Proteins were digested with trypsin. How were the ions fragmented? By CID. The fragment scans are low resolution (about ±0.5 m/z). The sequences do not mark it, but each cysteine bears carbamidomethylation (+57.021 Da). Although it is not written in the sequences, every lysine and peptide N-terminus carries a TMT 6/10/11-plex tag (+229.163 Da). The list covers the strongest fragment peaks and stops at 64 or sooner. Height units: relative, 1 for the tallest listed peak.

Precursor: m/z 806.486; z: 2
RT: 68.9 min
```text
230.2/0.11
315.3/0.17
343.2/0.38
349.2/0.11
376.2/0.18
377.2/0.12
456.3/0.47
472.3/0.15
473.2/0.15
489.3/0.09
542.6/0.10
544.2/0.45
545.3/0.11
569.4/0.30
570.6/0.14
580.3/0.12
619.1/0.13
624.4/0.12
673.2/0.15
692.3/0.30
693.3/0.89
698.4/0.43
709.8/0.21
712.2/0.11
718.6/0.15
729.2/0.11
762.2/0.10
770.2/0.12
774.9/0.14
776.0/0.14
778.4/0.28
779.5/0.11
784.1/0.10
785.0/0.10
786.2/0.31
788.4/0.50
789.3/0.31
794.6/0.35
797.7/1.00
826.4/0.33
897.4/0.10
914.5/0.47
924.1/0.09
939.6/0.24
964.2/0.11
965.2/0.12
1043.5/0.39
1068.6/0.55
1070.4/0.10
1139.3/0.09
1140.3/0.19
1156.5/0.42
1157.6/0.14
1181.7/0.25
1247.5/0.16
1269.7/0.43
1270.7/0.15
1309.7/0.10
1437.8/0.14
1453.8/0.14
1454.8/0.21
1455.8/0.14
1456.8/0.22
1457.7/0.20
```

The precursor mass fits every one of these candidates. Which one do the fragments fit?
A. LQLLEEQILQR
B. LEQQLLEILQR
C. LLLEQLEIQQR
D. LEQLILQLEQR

It is C, LLLEQLEIQQR. For the b and y ions, the match counts are 6 for A, 7 for B, 17 for C and 12 for D.

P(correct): 0.99
Fragment assignments:
315.3 → a1
343.2 → b1
456.3 → b2
544.2 → y4
545.3 → y4 iso1
569.4 → b3
673.2 → y5
698.4 → b4
786.2 → y6
797.7 → prec-H2O++
826.4 → b5
897.4 → y7-NH3
914.5 → y7
939.6 → b6
1043.5 → y8
1068.6 → b7
1156.5 → y9
1157.6 → y9 iso1
1181.7 → b8
1269.7 → y10
1270.7 → y10 iso1
1309.7 → b9
1437.8 → b10